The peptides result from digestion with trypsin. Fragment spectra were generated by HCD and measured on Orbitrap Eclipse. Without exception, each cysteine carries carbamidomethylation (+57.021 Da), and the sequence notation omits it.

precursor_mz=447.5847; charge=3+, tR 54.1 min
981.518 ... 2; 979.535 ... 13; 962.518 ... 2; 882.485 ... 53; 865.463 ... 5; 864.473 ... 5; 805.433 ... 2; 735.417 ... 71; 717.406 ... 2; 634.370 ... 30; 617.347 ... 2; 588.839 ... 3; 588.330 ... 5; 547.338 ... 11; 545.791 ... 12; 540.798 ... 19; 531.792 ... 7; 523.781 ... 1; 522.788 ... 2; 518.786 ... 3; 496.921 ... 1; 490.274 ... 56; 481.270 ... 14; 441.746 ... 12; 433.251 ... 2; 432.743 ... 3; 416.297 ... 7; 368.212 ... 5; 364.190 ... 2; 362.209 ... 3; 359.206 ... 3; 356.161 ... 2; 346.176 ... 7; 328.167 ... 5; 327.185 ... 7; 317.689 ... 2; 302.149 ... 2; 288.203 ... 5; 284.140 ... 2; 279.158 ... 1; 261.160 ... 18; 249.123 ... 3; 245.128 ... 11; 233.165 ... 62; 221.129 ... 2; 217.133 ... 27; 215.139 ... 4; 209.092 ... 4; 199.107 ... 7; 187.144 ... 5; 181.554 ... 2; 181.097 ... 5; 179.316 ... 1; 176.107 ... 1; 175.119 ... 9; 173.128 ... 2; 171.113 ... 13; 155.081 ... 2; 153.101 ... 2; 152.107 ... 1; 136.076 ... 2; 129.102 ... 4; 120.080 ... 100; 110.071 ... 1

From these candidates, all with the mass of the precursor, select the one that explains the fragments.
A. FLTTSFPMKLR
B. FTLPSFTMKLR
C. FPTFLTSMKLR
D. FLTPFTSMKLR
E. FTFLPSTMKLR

Choice D (FLTPFTSMKLR).

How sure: confident
Peak assignments:
- 120.080: imm. F
- 171.113: internal TP-CO
- 175.119: y(1)
- 181.097: internal TP-H2O
- 187.144: internal LT-CO
- 199.107: internal TP
- 215.139: internal LT
- 217.133: internal PF-CO
- 221.129: internal FT-CO
- 233.165: a(2)
- 245.128: internal PF
- 249.123: internal FT
- 261.160: b(2)
- 288.203: y(2)
- 317.689: y(5)^2+
- 327.185: y(8)^3+
- 328.167: internal TPF-H2O
- 346.176: internal TPF
- 359.206: y(6)-H2O^2+
- 362.209: b(3)
- 368.212: y(6)^2+
- 416.297: y(3)
- 432.743: y(7)-H2O^2+
- 441.746: y(7)^2+
- 481.270: y(8)-H2O^2+
- 490.274: y(8)^2+
- 531.792: y(9)-H2O^2+
- 540.798: y(9)^2+
- 547.338: y(4)
- 588.330: y(10)-H2O^2+
- 617.347: y(5)-NH3
- 634.370: y(5)
- 717.406: y(6)-H2O
- 735.417: y(6)
- 864.473: y(7)-H2O
- 865.463: y(7)-NH3
- 882.485: y(7)
- 962.518: y(8)-NH3
- 979.535: y(8)